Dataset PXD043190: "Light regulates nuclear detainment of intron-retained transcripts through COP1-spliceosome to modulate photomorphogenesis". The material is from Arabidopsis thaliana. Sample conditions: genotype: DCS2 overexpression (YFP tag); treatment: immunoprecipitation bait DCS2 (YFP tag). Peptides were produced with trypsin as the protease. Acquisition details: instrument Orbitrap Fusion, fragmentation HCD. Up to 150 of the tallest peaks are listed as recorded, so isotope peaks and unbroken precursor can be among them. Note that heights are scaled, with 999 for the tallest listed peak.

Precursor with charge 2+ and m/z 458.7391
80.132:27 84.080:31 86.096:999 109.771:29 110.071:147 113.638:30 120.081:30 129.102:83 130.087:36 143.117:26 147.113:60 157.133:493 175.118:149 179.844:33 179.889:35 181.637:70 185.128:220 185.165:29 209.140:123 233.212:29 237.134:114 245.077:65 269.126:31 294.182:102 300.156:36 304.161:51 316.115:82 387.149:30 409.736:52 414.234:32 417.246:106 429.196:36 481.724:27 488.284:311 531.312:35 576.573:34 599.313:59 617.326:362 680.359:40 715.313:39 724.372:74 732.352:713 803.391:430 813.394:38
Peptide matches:
1) LADEALER 0.99
Modifications: none | Formula: C38H65N11O15 | Mass error: -2.7 ppm | Bonds covered: 7 of 7 | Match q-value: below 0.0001 | Observed mass: 915.464 Da | Residues whose order the peaks leave open: none
Labelled peaks: 86.096 is immonium L/I; 732.352 is y6; 157.133 is a2; 803.391 is y7; 617.326 is y5; 488.284 is y4; 185.128 is b2; 175.118 is y1; 417.246 is y3; 316.115 is ADE internal; 245.077 is DE internal; 599.313 is y5-H2O; 304.161 is y2; 300.156 is b3; 429.196 is b4; 387.149 is ADEA internal